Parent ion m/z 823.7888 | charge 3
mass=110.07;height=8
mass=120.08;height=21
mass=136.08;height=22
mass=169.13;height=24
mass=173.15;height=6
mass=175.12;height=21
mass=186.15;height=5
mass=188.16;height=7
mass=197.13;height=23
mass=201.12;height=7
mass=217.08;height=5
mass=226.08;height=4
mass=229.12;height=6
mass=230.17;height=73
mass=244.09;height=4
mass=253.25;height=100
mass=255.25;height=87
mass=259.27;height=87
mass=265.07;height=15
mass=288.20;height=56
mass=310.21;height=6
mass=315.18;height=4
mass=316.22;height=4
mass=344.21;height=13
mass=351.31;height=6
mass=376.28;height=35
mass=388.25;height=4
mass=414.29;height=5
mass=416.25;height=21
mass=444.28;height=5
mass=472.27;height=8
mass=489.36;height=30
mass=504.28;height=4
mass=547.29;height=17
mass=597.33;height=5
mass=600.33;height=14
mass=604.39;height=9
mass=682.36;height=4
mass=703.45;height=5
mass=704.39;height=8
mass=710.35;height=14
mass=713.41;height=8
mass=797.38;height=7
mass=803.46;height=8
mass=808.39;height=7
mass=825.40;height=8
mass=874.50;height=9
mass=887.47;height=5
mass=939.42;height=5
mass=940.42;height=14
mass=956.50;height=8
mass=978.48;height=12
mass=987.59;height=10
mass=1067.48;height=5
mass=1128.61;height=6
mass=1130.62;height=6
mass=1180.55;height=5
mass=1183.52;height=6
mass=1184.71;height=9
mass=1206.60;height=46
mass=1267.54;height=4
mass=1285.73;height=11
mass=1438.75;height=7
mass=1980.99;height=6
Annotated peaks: [(376.28, "y1"), (489.36, "y2"), (604.39, "y3"), (703.45, "y4"), (344.21, "b1"), (472.27, "b2"), (600.33, "b3"), (713.41, "b4"), (978.48, "b6"), (1206.60, "b8"), (1980.99, "b15"), (316.22, "a1"), (444.28, "a2"), (120.08, "Imm-F"), (230.17, "tag ion")]
Top hit: [+229.1629]-NQQLQDLDLFVNSVDLK[+229.1629] + a sodium ion in place of a proton (+21.982 Da) (site open) [0.45]; alternatively [+229.1629]-NQQLQDLDIFVNSVDIK[+229.1629] with a sodium ion in place of a proton (+21.982 Da); the site is not settled [0.45]
Leucine and isoleucine cannot be told apart here.
Neutral mass: 2468.345 Da

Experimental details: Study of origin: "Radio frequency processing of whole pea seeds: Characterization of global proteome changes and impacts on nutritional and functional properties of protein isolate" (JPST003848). The material is from Lathyrus oleraceus subsp. oleraceus. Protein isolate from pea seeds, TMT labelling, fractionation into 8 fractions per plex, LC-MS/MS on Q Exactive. Proteins were proteolysed with trypsin. Spectrometer: Q Exactive.